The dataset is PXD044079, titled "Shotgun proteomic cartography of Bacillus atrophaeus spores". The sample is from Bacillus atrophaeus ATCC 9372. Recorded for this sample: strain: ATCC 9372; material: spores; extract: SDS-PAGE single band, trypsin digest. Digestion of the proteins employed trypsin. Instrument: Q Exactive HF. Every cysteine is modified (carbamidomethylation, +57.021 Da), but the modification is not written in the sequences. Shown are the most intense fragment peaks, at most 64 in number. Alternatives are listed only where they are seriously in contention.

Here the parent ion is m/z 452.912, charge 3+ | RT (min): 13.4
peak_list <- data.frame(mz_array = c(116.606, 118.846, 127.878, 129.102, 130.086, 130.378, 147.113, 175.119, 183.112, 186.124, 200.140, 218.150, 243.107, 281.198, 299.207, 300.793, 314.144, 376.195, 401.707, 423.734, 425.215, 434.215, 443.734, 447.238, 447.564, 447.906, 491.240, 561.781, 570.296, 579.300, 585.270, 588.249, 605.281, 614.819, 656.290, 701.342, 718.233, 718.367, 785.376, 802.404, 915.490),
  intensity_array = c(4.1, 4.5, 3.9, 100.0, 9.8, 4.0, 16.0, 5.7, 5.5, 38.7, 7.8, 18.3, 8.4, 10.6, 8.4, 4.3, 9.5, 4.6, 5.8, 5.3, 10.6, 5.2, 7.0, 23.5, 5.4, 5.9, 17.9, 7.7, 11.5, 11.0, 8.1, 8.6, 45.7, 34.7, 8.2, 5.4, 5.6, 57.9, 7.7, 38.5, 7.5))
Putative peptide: KANQLPDRSEAK
Chance of being right: 99%
Lower-ranked matches: none found
Mods: none
Chemical formula: C56H97N19O20
Calculated monoisotopic mass: 1355.7157 Da
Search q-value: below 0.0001
Protein's organism: Bacillus atrophaeus
Precursor neutral mass: 1355.714 Da
Residues whose order the peaks leave open: N3-Q4, P6-E10
Interpreted peaks:
129.10 → y1-H2O
130.09 → y1-NH3
147.11 → y1
183.11 → b2-NH3
200.14 → b2
218.15 → y2
314.14 → int(ANQ)
401.71 → y7++
425.22 → b4-NH3
447.24 → p-NH3+++
561.78 → b10-NH3++
570.30 → b10++
579.30 → y10++
614.82 → y11++
785.38 → y7-NH3
802.40 → y7
915.49 → y8
Further peaks fit a co-eluting peptide: GKLNGGAMR, charge 2, m/z 452.24; its peaks: y1 175.12, b2 186.12, b3 299.21, y5 491.24, y6 605.28, y7 718.37